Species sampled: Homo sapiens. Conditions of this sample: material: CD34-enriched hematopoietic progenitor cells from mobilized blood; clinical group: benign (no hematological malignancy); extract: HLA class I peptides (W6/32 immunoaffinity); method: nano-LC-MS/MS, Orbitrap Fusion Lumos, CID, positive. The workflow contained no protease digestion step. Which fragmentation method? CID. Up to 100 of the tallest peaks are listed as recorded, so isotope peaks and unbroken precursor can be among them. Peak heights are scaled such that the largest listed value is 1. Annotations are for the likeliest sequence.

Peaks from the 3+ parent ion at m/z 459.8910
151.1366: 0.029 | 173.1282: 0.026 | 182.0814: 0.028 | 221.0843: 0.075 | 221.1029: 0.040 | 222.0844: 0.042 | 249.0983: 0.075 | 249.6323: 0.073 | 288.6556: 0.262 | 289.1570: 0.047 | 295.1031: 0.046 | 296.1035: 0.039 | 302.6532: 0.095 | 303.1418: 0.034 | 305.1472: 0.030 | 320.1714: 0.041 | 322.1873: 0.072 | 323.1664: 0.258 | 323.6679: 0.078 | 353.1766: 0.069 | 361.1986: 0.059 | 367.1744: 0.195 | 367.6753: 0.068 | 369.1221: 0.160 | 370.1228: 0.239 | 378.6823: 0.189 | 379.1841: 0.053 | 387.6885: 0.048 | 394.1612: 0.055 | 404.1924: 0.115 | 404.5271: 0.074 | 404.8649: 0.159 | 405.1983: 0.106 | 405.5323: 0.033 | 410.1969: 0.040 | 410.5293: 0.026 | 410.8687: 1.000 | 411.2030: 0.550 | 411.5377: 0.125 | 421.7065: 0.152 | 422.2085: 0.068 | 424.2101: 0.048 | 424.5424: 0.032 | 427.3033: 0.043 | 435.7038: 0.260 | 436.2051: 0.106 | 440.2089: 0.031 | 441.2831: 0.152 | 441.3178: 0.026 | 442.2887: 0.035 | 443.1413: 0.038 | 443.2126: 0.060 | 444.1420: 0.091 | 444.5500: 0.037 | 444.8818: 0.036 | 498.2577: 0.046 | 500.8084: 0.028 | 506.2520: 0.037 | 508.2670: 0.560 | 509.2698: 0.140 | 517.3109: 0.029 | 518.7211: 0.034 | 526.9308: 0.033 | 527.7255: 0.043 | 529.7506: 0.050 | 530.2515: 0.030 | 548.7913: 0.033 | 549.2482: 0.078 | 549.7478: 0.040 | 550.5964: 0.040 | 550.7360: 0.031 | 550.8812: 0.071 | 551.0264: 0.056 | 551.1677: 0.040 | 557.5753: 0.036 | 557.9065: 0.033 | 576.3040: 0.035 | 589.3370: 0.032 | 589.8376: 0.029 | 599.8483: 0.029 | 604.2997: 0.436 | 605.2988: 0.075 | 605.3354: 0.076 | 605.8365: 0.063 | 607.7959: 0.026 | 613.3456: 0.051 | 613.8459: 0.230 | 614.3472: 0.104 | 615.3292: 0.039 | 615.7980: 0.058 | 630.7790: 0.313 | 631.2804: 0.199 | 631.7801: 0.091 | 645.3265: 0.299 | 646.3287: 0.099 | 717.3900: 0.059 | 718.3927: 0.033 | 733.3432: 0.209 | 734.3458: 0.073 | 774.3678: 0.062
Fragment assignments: 508.2670 (y3), 604.2997 (b4), 645.3265 (y4), 435.7038 (b6^2), 323.1664 (y4^2), 733.3432 (b5), 367.1744 (b5^2), 378.6823 (y5-H2O^2), 509.2698 (y3 M+1), 436.2051 (b6^2 M+1), 646.3287 (y4 M+1), 302.6532 (b4^2), 323.6679 (y4^2 M+1), 605.2988 (b4 M+1), 734.3458 (b5 M+1), 322.1873 (y2), 367.6753 (b5^2 M+1), 774.3678 (y5), 379.1841 (y5-H2O^2 M+1), 529.7506 (y7^2), 387.6885 (y5^2), 320.1714 (b2), 576.3040 (a4), 303.1418 (b2-NH3), 530.2515 (y7^2 M+1), 607.7959 (y8^2)
Possible peptides:
#1 YRFHEHWRF 99%
Mods: none | Monoisotopic mass: 1376.6527 Da | Intensity explained: 35% | Bond coverage: 6 of 8 | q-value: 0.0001 | From protein: Translin (TSN, Q15631) | Location: 85-93 | Neutral mass: 1376.651 Da